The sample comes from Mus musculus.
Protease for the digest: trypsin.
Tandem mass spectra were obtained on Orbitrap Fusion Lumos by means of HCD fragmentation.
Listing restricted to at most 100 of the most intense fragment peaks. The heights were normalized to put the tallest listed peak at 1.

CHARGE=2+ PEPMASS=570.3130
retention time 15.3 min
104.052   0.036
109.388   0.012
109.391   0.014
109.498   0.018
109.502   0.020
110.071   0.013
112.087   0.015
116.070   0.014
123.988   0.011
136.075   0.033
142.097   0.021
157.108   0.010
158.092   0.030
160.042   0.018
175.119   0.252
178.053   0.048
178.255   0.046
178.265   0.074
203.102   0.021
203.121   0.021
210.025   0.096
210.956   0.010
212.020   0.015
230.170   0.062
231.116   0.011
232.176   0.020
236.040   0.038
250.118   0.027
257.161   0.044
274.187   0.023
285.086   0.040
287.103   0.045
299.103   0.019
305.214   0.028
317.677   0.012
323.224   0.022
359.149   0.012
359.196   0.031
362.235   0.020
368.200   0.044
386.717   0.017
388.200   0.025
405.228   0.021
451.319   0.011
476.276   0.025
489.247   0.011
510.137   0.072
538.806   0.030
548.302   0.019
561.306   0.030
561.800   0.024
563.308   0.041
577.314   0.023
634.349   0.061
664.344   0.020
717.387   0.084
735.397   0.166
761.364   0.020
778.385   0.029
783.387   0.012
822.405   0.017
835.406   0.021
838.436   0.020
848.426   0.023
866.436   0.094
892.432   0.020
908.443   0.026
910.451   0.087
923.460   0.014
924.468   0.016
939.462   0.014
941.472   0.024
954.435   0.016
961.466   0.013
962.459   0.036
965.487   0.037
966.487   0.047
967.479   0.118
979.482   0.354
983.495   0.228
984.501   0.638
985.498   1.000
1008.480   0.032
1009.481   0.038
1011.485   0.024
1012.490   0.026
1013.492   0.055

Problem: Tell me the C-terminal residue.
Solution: R (arginine).

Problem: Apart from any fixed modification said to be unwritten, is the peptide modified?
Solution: Yes, the peptide is modified: a TMTpro tag on the N-terminus.

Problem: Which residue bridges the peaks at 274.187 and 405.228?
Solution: Difference 131.041, in line with methionine (M) (residue mass 131.040).

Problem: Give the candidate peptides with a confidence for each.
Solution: {"[+304.2071]-GNSATMVR": "near certain"}

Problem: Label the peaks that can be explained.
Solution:
Imm-M	104.05
Imm-R-17	112.09
y_1-18	157.11
y_1-17	158.09
y_1	175.12
y_2-17	257.16
y_2	274.19
tag ion	305.21
b_1	362.24
y_3-17	388.20
y_3	405.23
b_2	476.28
y_4-17	489.25
p-18^2+	561.31
p-17^2+	561.80
b_3	563.31
y_5	577.31
b_4	634.35
y_6	664.34
b_5-18	717.39
b_5	735.40
y_7-17	761.36
y_7	778.39
a_6	838.44
b_6-18	848.43
b_6	866.44